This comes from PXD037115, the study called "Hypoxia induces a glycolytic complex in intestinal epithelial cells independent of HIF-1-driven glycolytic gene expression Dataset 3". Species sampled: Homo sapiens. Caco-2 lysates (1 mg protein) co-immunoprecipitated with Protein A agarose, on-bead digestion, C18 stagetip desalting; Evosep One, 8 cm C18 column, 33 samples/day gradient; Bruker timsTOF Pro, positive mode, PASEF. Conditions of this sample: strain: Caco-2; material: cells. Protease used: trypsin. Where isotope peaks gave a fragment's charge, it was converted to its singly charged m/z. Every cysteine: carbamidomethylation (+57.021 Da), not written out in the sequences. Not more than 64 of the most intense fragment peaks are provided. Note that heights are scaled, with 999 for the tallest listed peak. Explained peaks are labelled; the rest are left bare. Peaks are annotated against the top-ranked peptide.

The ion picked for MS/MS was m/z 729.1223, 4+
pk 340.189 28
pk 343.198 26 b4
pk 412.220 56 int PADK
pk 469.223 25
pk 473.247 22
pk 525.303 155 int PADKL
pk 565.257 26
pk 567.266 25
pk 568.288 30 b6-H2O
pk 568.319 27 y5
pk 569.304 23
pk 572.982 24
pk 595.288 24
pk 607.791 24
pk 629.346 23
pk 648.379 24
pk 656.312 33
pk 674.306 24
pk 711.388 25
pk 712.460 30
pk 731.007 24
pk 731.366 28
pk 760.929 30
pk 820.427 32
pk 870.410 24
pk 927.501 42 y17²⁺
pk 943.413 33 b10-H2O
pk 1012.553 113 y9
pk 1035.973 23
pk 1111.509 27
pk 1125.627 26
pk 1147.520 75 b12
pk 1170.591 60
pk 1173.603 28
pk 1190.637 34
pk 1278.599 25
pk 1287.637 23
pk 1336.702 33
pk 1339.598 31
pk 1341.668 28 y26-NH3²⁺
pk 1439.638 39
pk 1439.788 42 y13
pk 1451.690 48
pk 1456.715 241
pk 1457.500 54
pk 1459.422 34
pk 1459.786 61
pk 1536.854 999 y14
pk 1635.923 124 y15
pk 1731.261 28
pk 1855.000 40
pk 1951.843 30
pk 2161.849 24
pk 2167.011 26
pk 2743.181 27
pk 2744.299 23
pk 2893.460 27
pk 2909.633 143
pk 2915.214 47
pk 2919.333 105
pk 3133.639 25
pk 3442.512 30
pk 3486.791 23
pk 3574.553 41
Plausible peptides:
1. LTGAGWGGCTVSMVPADKLPSFLANVHK	0.90
Formula: C130H205N35O37S2
Calculated monoisotopic mass: 2912.4677 Da
Precursor error: -2.6 ppm
Bonds covered: 8 of 27
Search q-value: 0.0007
From protein: N-acetylgalactosamine kinase (GALK2, Q01415)
Position in protein: 399-426
Order not shown by the fragments: L1-A4, G5-V11, A16-L19, P20-L23, A24-K28